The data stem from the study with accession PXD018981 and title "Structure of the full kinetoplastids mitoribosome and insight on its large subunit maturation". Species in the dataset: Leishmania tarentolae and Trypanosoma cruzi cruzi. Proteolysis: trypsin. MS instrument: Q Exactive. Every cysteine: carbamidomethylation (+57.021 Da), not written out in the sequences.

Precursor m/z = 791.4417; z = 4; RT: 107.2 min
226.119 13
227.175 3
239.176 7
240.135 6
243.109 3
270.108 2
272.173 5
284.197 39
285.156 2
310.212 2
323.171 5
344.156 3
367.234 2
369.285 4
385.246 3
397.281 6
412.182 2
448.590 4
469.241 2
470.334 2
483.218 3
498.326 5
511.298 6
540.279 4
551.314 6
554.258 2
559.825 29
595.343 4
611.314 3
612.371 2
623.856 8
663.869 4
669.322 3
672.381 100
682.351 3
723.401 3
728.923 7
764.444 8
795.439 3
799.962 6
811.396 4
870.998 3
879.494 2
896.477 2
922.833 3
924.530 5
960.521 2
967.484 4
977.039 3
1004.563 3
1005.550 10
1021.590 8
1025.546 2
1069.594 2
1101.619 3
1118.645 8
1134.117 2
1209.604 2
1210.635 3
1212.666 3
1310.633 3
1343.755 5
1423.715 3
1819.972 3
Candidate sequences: {"GLLLTNQGVEKGPDAAAALPGAPPPGQTLRPR": 0.99}
PTMs: none
Molecular formula: C139H232N42O42
Matched intensity: 82%
Cleavages seen: 19 of 31
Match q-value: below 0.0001
Protein match: Mitochondrial RNA binding complex 1 subunit (LtaPh_3327400, A0A640KWS6)
Observed mass: 3161.738 Da
Order not shown by the fragments: G1-L3, Q7-V9, P13-D14, P25-R30, P31-R32
Fragment ions:
| m/z | ion |
|---|---|
| 226.119 | PGA internal |
| 227.175 | LL internal |
| 243.109 | NQ internal |
| 270.108 | GPD internal |
| 272.173 | y2 |
| 284.197 | b3 |
| 285.156 | QGV internal |
| 323.171 | PGAP internal |
| 344.156 | TNQ internal |
| 369.285 | a4 |
| 397.281 | b4 |
| 448.590 | y13+++ |
| 470.334 | a5 |
| 498.326 | b5 |
| 511.298 | y9++ |
| 551.314 | y10-NH3++ |
| 559.825 | y10++ |
| 595.343 | y11++ |
| 612.371 | b6 |
| 623.856 | y12++ |
| 663.869 | y13-NH3++ |
| 672.381 | y13++ |
| 723.401 | b7-NH3 |
| 728.923 | y14++ |
| 764.444 | y15++ |
| 799.962 | y16++ |
| 870.998 | y18++ |
| 879.494 | b9-NH3 |
| 922.833 | y28+++ |
| 924.530 | y8 |
| 960.521 | y29+++ |
| 977.039 | y20++ |
| 1004.563 | y9-NH3 |
| 1005.550 | y21++ |
| 1021.590 | y9 |
| 1069.594 | y22++ |
| 1101.619 | y10-NH3 |
| 1118.645 | y10 |
| 1134.117 | y23++ |
| 1343.755 | y13 |